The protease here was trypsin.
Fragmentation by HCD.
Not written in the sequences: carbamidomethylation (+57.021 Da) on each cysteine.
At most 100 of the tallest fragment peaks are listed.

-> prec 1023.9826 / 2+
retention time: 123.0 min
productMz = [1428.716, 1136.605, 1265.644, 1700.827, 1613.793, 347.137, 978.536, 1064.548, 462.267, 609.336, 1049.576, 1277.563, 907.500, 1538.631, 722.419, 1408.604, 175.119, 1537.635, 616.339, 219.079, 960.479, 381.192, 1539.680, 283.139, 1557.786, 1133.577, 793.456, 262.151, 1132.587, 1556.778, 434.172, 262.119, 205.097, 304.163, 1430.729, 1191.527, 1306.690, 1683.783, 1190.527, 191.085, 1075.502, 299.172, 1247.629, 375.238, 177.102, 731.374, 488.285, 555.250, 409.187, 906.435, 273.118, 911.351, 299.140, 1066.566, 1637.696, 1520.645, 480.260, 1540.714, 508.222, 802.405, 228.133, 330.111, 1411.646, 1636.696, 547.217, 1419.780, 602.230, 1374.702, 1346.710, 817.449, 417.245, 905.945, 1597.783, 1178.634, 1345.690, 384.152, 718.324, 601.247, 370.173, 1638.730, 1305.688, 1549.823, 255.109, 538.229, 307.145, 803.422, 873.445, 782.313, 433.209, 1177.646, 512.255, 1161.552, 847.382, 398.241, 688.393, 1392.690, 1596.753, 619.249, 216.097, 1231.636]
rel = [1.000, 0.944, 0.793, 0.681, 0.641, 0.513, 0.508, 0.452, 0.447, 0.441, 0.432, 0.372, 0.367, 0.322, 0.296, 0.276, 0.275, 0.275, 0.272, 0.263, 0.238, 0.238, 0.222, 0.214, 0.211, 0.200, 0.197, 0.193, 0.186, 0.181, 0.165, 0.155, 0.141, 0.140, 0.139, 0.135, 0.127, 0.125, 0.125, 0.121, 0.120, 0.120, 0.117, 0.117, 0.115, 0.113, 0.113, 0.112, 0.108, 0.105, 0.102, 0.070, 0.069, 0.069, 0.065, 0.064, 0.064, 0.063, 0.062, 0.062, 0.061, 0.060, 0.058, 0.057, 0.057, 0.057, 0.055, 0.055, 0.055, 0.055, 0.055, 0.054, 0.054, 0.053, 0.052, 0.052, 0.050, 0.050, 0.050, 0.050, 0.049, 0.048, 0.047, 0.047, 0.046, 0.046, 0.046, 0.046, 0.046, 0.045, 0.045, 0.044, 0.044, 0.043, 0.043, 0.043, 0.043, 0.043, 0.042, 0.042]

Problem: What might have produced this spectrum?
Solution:
1. M(ox)AQSGQYESAANALFSLSR	99%

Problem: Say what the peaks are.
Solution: 175.119 y(1), 191.085 a(2), 216.097 internal-QS, 219.079 b(2), 255.109 internal-QSG-H2O, 262.151 y(2), 273.118 internal-QSG, 283.139 b(3)-CH4SO, 299.172 internal-NAL, 330.111 b(3)-NH3, 347.137 b(3), 370.173 b(4)-CH4SO, 375.238 y(3), 434.172 b(4), 462.267 y(4), 555.250 b(6)-CH4SO, 602.230 b(6)-NH3, 609.336 y(5), 619.249 b(6), 722.419 y(6), 782.313 b(7), 793.456 y(7), 905.945 y(17)-H2O++, 906.435 y(17)-NH3++, 907.500 y(8), 911.351 b(8), 978.536 y(9), 1049.576 y(10), 1136.605 y(11), 1247.629 y(12)-H2O, 1265.644 y(12), 1428.716 y(13), 1556.778 y(14), 1557.786 y(14) 13C, 1596.753 y(15)-NH3, 1613.793 y(15), 1683.783 y(16)-NH3, 1700.827 y(16)
Looks chimeric with: GFGFVEMSDDSAADQAIER (2+, m/z 1022.95): 205.097 b(2), 262.119 b(3), 304.163 y(2), 409.187 b(4), 417.245 y(3), 488.285 y(4), 616.339 y(5), 802.405 y(7), 873.445 y(8), 960.479 y(9), 1075.502 y(10), 1190.527 y(11), 1277.563 y(12), 1408.604 y(13), 1537.635 y(14)